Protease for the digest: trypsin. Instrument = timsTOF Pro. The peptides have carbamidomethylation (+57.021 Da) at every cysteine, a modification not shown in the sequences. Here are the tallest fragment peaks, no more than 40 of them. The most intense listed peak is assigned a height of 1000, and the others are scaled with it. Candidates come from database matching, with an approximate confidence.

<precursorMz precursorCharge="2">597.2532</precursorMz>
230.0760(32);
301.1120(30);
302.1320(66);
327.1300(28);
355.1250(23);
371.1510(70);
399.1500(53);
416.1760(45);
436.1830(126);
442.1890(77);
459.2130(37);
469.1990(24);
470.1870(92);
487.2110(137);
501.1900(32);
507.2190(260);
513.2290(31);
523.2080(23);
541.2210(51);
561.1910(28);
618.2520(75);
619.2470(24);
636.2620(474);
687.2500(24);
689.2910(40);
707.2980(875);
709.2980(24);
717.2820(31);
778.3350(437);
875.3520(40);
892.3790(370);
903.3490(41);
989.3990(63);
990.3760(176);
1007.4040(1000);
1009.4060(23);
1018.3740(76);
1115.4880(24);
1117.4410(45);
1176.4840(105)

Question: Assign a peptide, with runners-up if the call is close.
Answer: SVDNAAEACEK (prob. 0.99)

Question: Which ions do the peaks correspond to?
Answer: [(230.0760, "internal-DN"), (301.1120, "internal-DNA"), (302.1320, "b3"), (399.1500, "b4-17"), (416.1760, "b4"), (436.1830, "y3"), (459.2130, "a5"), (469.1990, "b5-18"), (470.1870, "b5-17"), (487.2110, "b5"), (507.2190, "y4"), (541.2210, "b6-17"), (618.2520, "y5-18"), (636.2620, "y5"), (689.2910, "y6-18"), (707.2980, "y6"), (778.3350, "y7"), (875.3520, "y8-17"), (892.3790, "y8"), (989.3990, "y9-18"), (990.3760, "y9-17"), (1007.4040, "y9")]

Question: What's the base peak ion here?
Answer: m/z 1007.4040, ion y9, the last 9 residues (DNAAEACEK), charge 1+.

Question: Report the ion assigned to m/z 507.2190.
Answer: The signal at m/z 507.2190 corresponds to y4, namely the last 4 residues (ACEK), charge 1+.

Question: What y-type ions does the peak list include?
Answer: y3, y4, y5, y6, y7, y8 and y9.

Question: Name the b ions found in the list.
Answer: b3, b4 and b5.